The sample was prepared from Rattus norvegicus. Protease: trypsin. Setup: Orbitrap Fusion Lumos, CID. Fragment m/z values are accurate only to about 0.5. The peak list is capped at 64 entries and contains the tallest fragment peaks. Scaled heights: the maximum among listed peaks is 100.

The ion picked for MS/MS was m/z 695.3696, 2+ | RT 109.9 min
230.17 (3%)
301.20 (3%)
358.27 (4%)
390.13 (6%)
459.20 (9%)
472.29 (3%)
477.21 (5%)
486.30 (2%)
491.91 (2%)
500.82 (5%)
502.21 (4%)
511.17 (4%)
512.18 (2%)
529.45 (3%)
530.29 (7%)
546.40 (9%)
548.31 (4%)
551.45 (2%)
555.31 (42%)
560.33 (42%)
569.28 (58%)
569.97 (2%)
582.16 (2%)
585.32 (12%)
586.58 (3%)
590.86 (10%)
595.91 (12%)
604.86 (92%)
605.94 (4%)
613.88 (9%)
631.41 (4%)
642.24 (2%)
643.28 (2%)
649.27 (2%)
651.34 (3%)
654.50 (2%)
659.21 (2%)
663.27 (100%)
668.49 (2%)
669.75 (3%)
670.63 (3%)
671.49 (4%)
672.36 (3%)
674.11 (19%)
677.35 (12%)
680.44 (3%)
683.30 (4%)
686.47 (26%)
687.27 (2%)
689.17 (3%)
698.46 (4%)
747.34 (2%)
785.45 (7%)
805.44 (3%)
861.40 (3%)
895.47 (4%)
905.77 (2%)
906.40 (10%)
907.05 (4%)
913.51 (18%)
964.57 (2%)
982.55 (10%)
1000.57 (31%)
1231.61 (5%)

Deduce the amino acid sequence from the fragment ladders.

Precursor m/z 695.3696, charge 2+, neutral mass 1388.725 Da.

Reading from the C-terminal end, the y series starts at water plus a proton (19.018):
y? 390.13: +371.11 = an unresolved gap
y? 477.21: +87.08 = S
y? 805.44: +328.23 = an unresolved gap
Subtract the last y ion from the whole peptide (MH+): 584.29 = an unresolved gap

From a start of one proton (1.007), the b ions read from the N-terminal end:
b1 358.27: +357.26 = Q with the terminal +229.16
b2 472.29: +114.02 = N
b3 585.32: +113.03 = L/I
b4 698.46: +113.14 = L/I
b5 785.45: +86.99 = S
b6 913.51: +128.06 = Q
b7 1000.57: +87.06 = S
Last b ion to MH+ minus water: 371.15 = an unresolved gap

From these steps alone: (tmt)-QNLLSQS(371.11 Da). Each L may be isoleucine.

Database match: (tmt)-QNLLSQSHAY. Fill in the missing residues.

371.11 = HAY (calculated 371.159)
The whole peptide comes to 1388.725 Da, against 1388.725 measured.

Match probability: 99%
Annotated peaks: 604.86: b9 2+, 569.28: b8 2+, 560.33: b8-H2O 2+, 1000.57: b7, 686.47: p-H2O 2+, 913.51: b6, 585.32: b3, 595.91: b9-H2O 2+, 982.55: b7-H2O, 459.20: y4-H2O, 785.45: b5, 390.13: y3, 477.21: y4, 698.46: b4, 895.47: b6-H2O, 358.27: b1, 472.29: b2, 680.44: b4-H2O, 805.44: y7